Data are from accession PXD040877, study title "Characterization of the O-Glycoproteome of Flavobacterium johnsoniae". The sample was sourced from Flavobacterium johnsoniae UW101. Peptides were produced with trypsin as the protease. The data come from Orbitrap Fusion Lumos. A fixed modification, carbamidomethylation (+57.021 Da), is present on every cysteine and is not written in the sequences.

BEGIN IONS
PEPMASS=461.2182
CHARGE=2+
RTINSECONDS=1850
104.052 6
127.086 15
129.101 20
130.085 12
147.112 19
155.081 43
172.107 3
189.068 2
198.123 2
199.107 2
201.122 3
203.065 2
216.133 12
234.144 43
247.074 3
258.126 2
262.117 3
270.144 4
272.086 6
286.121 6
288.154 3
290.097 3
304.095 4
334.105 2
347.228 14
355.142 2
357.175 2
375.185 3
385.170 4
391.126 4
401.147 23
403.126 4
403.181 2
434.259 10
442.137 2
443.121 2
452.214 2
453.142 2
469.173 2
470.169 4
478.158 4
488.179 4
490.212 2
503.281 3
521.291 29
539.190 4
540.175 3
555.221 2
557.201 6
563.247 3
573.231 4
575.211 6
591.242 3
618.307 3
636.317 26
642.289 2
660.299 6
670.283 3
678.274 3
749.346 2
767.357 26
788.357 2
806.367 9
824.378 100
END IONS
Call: PGMDSSLSK
How sure: 99%
PTMs: none
Theoretical neutral mass: 920.4273 Da
Explained intensity: 88%
Bond coverage: 8 of 8
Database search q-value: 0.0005
Neutral mass: 920.422 Da
Labelled peaks: immonium M (104.052), a2 (127.086), y1-H2O (129.101), y1-NH3 (130.085), y1 (147.112), b2 (155.081), int(GM) (189.068), int(SL) (201.122), int(DS) (203.065), y2-H2O (216.133), y2 (234.144), int(MD) (247.074), a3 (258.126), int(SSL-H2O) (270.144), int(DSS-H2O) (272.086), b3 (286.121), int(SSL) (288.154), int(DSS) (290.097), int(GMD) (304.095), int(MDS) (334.105), y3 (347.228), int(SSLS) (375.185), int(GMDS) (391.126), b4 (401.147), int(DSSL) (403.181), y4 (434.259), prec-H2O++ (452.214), b5-H2O (470.169), b5 (488.179), y5-H2O (503.281), y5 (521.291), b6-H2O (557.201), b6 (575.211), y6-H2O (618.307), y6 (636.317), b7-H2O (670.283), y7-H2O (749.346), y7 (767.357), y8-H2O (806.367), y8 (824.378)